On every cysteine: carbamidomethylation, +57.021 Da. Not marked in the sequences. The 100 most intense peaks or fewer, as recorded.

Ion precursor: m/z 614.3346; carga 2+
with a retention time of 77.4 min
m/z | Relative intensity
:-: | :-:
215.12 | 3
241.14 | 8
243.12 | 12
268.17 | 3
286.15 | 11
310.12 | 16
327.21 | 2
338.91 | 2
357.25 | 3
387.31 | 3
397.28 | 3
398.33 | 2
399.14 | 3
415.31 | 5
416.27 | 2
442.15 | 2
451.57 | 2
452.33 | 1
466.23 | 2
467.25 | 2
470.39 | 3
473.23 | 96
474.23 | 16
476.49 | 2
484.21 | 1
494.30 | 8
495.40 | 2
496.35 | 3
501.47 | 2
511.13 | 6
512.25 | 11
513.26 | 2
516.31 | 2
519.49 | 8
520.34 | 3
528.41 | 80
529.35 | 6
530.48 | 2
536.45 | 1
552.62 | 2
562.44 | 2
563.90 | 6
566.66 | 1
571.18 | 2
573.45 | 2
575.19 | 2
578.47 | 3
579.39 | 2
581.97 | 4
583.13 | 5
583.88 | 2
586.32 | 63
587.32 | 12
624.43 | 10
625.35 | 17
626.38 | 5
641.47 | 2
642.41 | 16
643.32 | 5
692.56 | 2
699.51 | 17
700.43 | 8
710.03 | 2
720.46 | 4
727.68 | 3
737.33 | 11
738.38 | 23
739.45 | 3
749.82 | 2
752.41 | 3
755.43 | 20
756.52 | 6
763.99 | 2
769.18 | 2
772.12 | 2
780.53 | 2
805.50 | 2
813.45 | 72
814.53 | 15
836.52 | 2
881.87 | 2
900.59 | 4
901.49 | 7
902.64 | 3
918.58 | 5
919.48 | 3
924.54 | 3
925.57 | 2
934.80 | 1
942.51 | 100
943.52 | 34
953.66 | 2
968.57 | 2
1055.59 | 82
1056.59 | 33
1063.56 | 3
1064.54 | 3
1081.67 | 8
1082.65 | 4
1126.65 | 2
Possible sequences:
* TAIENLIYYK 99%
Precursor mass error: -0.0 ppm | Share of listed intensity explained: 85% | Backbone bonds with an ion: 9 of 9 | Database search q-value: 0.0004 | Protein match: DNA-directed RNA polymerase subunit beta' (rpoC, Q5ZZS2) | Protein's organism: Mesomycoplasma hyopneumoniae | Precursor neutral mass: 1226.655 Da | Order not shown by the fragments: none
Ions assigned: b(3)-H2O at 268.17, b(3) at 286.15, y(2) at 310.12, a(4) at 387.31, b(4)-H2O at 397.28, b(4) at 415.31, b(4) iso1 at 416.27, y(3) at 473.23, y(3) iso1 at 474.23, b(5)-NH3 at 512.25, b(5)-NH3 iso1 at 513.26, y(8)-H2O 2+ at 519.49, y(8) 2+ at 528.41, y(9) 2+ at 563.90, y(4) at 586.32, y(4) iso1 at 587.32, b(6)-H2O at 624.43, b(6)-NH3 at 625.35, b(6)-NH3 iso1 at 626.38, b(6) at 642.41, b(6) iso1 at 643.32, y(5) at 699.51, y(5) iso1 at 700.43, b(7)-H2O at 737.33, b(7)-NH3 at 738.38, b(7)-NH3 iso1 at 739.45, b(7) at 755.43, b(7) iso1 at 756.52, y(6) at 813.45, y(6) iso1 at 814.53, b(8)-NH3 at 901.49, b(8)-NH3 iso1 at 902.64, b(8) at 918.58, b(8) iso1 at 919.48, y(7)-H2O at 924.54, y(7)-H2O iso1 at 925.57, y(7) at 942.51, y(7) iso1 at 943.52, y(8) at 1055.59, y(8) iso1 at 1056.59, b(9)-H2O at 1063.56, b(9) at 1081.67, b(9) iso1 at 1082.65

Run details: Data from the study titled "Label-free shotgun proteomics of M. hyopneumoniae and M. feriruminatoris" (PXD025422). The study covers Mesomycoplasma hyopneumoniae 232 and Mycoplasma feriruminatoris. Sample details: strain: 232; material: cells; medium: Hayflick medium without glucose with 0.5% sodium pyruvate; time: 48 h growth. Proteins were subjected to digestion with trypsin. For these measurements the instrument was LTQ Orbitrap Velos and fragmentation was done by CID. Low-resolution MS/MS; allow 0.5 m/z on fragment masses.